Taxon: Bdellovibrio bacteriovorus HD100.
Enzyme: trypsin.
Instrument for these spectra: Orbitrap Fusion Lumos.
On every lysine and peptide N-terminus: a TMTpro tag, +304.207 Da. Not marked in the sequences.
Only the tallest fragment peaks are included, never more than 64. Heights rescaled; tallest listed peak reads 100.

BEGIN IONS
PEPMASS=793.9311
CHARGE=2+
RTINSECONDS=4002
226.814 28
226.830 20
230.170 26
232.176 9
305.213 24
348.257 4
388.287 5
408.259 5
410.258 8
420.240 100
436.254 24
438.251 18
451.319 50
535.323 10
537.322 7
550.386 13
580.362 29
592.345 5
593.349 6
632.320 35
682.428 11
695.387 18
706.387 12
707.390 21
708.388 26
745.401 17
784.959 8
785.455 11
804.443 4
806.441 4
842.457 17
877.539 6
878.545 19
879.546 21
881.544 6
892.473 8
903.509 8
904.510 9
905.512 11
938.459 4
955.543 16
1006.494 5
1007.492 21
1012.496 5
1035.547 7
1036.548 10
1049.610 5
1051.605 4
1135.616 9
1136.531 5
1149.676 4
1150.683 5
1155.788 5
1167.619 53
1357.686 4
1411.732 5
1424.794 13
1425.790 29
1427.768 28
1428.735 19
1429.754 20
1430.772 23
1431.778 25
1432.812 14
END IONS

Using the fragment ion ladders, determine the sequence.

Precursor (2+) at m/z 793.9311: neutral mass 1585.848 Da.

For the y series, read from the C-terminus and start from water plus a proton (19.018):
y1 451.319: +432.301 = K(+304.21)
y2 580.362: +129.043 = E
y3 695.387: +115.025 = D
y4 842.457: +147.070 = F
y5 955.543: +113.086 = L/I
y7 1167.619: +212.076 = possibly D + P (order not shown)
Mass difference, last y ion to MH+: 419.24 = D with the terminal +304.21

b ladder, read from the N-terminal end, beginning with a proton (1.007):
b1 420.240: +419.233 = D with the terminal +304.21
b3 632.320: +212.080 = possibly D + P (order not shown)
b4 745.401: +113.081 = L/I
b5 892.473: +147.072 = F
b6 1007.492: +115.019 = D
b7 1136.531: +129.039 = E
MH+ less water exceeds the last b ion by 432.31, corresponding to K(+304.21)

Sequence with mass gaps: D<gap 212.080>LFDEK. I and L are not distinguished.

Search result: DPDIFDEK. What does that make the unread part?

- PD: calculated 212.080, observed 212.080
Total: 1585.848 Da calculated, 1585.848 Da from the precursor.

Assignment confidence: 99%
Fragment assignments:
y1: 451.319
y2: 580.362
y3: 695.387
y4: 842.457
y5: 955.543
y7: 1167.619
b1: 420.240
b3: 632.320
b4: 745.401
b5: 892.473
b6: 1007.492
b7: 1136.531
whole tag: 305.213